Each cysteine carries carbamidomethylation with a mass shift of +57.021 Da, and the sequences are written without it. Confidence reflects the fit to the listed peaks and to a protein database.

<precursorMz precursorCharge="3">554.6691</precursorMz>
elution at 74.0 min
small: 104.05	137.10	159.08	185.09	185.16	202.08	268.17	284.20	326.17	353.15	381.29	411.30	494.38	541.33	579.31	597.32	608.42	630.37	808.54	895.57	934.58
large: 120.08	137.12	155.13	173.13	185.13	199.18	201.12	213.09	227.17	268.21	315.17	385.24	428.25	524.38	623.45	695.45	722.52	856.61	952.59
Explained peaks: 155.13 (y1 +K[Label:13C(6)15N(2)]), 268.21 (y2 +I), 381.29 (y3 +L), 494.38 (y4 +L), 608.42 (y5 +N), 695.45 (y6 +S), 808.54 (y7 +I), 895.57 (y8 +S), 952.59 (y9 +G), 227.17 (b2 +LL), 284.20 (b3 +G), 385.24 (b4 +T), 597.32 (b6 +PD), 137.12 (y1-H2O), 934.58 (y9-H2O), 630.37 (y12-H2O^2+), 579.31 (b6-H2O), 199.18 (a2), 315.17 (internal-ISN), 326.17 (internal-PDI), 428.25 (internal-ISNL)
Proposed peptide: LLGTPDIGSISNLLIK[Label:13C(6)15N(2)] (confidence 99%)
PTMs: a heavy SILAC label on K16
Elemental formula: C69[13C]6H132N16[15N]2O23
Theoretical neutral mass: 1660.9855 Da
Precursor error: -0.0 ppm
Explained intensity: 50%
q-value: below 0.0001
Protein match: Histone-lysine N-methyltransferase 2A (KMT2A, Q03164)
Residues: 3369-3384
Protein's organism: Homo sapiens

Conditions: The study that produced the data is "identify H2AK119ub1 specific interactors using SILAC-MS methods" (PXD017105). Derived from Homo sapiens. Recorded for this sample: strain: HEK293T; material: nuclear extract pull-down; extract: mononucleosome pull-down, in-gel digest; bait: H2AK119ub1 mononucleosome and unmodified H2A mononucleosome mixed. Cleaved with trypsin. Instrument = Q Exactive; fragmentation = HCD.